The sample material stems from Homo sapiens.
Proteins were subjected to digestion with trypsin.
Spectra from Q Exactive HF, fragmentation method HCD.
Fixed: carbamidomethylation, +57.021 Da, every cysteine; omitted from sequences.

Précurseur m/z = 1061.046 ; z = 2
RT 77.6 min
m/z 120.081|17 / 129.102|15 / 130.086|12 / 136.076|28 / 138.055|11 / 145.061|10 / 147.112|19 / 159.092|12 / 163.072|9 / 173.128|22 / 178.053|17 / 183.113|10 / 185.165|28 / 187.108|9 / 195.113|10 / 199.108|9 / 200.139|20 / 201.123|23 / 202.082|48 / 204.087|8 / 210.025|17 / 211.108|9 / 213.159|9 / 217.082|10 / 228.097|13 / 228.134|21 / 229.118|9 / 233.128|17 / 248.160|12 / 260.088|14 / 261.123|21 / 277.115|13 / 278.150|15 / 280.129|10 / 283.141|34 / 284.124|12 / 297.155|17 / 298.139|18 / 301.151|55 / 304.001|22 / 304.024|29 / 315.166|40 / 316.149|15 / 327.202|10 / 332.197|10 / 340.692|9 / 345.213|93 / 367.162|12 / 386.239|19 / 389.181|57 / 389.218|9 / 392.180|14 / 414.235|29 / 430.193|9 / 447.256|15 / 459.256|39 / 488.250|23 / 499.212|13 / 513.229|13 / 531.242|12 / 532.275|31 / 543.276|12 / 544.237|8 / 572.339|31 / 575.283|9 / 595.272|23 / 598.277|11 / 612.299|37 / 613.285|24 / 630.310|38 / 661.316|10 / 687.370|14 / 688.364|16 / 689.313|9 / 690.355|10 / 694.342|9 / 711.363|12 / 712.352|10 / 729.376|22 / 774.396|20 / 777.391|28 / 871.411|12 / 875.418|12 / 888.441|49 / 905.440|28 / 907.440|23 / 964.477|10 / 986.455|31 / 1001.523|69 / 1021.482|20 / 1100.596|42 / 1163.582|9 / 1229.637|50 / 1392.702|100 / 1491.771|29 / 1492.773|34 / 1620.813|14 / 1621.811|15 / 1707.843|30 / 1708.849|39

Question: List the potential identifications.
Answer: VSNLSEVYEVLNSDLNPTK (0.99)

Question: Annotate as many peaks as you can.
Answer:
147.112 y1
248.160 y2
345.213 y3
459.256 y4
572.339 y5
687.370 y6
774.396 y7
888.441 y8
1001.523 y9
1100.596 y10
1229.637 y11
1392.702 y12
1491.771 y13
1620.813 y14
1707.843 y15
187.108 b2
301.151 b3
414.235 b4
630.310 b6
729.376 b7
1021.482 b9
129.102 y1-H2O
130.086 y1-NH3
327.202 y3-H2O
871.411 y8-NH3
283.141 b3-H2O
284.124 b3-NH3
612.299 b6-H2O
613.285 b6-NH3
711.363 b7-H2O
712.352 b7-NH3
875.418 b8-NH3
386.239 a4
173.128 LS-CO internal
183.113 LS-H2O internal
185.165 VL-CO internal
199.108 PT internal
200.139 NL-CO internal
201.123 LS internal
202.082 SN internal
211.108 EV-H2O internal
213.159 VL internal
217.082 SE internal
228.134 NL internal
229.118 EV internal
297.155 SNL-H2O internal
298.139 SEV-H2O internal
315.166 SNL internal
316.149 SEV internal
392.180 EVY internal
430.193 LNSD internal
136.076 Y immonium
1492.773 y13 M+1
1621.811 y14 M+1
1708.849 y15 M+1